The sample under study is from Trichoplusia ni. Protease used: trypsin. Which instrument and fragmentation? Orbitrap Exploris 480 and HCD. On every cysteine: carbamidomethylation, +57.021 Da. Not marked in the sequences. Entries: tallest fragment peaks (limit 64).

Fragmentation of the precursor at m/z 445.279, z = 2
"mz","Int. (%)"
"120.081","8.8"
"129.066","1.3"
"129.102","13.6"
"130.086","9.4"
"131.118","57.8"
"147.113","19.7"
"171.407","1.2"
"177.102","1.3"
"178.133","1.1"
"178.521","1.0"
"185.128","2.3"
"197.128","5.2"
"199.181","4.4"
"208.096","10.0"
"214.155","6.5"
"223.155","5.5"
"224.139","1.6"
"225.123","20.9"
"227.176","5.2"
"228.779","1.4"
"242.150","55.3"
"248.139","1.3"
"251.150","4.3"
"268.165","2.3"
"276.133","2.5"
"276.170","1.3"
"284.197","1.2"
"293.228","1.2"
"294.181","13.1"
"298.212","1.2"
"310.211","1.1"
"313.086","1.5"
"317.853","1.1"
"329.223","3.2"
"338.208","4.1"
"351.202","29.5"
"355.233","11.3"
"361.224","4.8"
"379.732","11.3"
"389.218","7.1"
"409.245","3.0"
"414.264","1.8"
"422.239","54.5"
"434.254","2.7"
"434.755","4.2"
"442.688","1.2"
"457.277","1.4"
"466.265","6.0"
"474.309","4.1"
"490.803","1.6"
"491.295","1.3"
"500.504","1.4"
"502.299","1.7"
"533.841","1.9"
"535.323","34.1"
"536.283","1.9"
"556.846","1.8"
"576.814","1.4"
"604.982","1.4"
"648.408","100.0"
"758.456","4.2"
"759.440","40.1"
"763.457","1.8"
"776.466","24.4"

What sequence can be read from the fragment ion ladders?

The precursor appears at m/z 445.279 with charge 2+; its neutral mass is 888.543 Da.

y series, read from the C-terminus, starting from water plus a proton (19.018):
y1 147.113: +128.095 = K
y2 294.181: +147.068 = F
y3 351.202: +57.021 = G
y4 422.239: +71.037 = A
y5 535.323: +113.084 = L/I
y6 648.408: +113.085 = L/I
y7 776.466: +128.058 = Q
What is left from the last y ion to MH+: 113.08 = L/I

b series, N-terminal end first, starting from the mass of a proton (1.007):
b2 242.150: +241.143 = possibly L/I + Q (order not shown)
b3 355.233: +113.083 = L/I

The matching peptide is LQLIAGFK; 888.543 Da is its calculated mass. These steps cannot tell L from I.

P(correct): 99%
Annotation: 147.113 (y1) | 294.181 (y2) | 351.202 (y3) | 422.239 (y4) | 535.323 (y5) | 268.165 (y5++) | 648.408 (y6) | 776.466 (y7) | 242.150 (b2) | 355.233 (b3) | 129.102 (y1-H2O) | 130.086 (y1-NH3) | 276.170 (y2-H2O) | 759.440 (y7-NH3) | 224.139 (b2-H2O) | 225.123 (b2-NH3) | 338.208 (b3-NH3) | 214.155 (a2) | 129.066 (int. AG) | 185.128 (int. IA) | 199.181 (int. LI-CO) | 227.176 (int. LI) | 276.133 (int. AGF) | 298.212 (int. LIA) | 389.218 (int. IAGF) | 120.081 (Imm-F)